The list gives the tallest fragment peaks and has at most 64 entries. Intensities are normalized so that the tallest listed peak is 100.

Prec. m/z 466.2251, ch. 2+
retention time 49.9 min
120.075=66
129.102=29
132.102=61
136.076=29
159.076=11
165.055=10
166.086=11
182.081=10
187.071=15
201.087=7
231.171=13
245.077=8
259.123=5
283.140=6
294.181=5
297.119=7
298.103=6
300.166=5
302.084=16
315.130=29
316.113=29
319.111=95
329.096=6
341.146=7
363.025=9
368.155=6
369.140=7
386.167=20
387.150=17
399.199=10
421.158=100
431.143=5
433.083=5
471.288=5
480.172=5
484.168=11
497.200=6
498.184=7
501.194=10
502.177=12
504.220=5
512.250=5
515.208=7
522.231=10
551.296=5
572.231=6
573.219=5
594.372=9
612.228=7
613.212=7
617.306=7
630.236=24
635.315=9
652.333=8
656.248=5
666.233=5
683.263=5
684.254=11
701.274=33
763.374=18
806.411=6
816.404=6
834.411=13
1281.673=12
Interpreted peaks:
- 132.102: y1
- 231.171: y2
- 816.404: y8
- 187.071: b2
- 315.130: b3
- 386.167: b4
- 501.194: b5
- 630.236: b6
- 701.274: b7
- 297.119: b3-H2O
- 298.103: b3-NH3
- 368.155: b4-H2O
- 369.140: b4-NH3
- 484.168: b5-NH3
- 612.228: b6-H2O
- 613.212: b6-NH3
- 683.263: b7-H2O
- 159.076: a2
- 316.113: int ADE
- 387.150: int ADEA
Ranking:
1. DAQADEAVL - secure
Molecular formula: C38H62N10O17 | Theoretical neutral mass: 930.4294 Da | Precursor mass error: +6.7 ppm | Bonds covered: 8 of 8 | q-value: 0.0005 | Protein match: COMM domain-containing protein 3 (COMMD3, Q9UBI1) | Location: 38-46 | Organism: Homo sapiens | Neutral mass: 930.436 Da | Order not fixed by the main ion series: none

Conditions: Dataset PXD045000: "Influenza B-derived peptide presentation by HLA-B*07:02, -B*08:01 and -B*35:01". Species sampled: Homo sapiens. The sample: strain: C1R.B*35:01; material: B-lymphoblastoid cells; genotype: transfected with HLA-B*35:01; treatment: uninfected; extract: HLA class I peptides immunopurified with W6/32 antibody; fraction: pool 2. No enzymatic digestion preceded the measurement of these peptides. Which instrument? Q Exactive.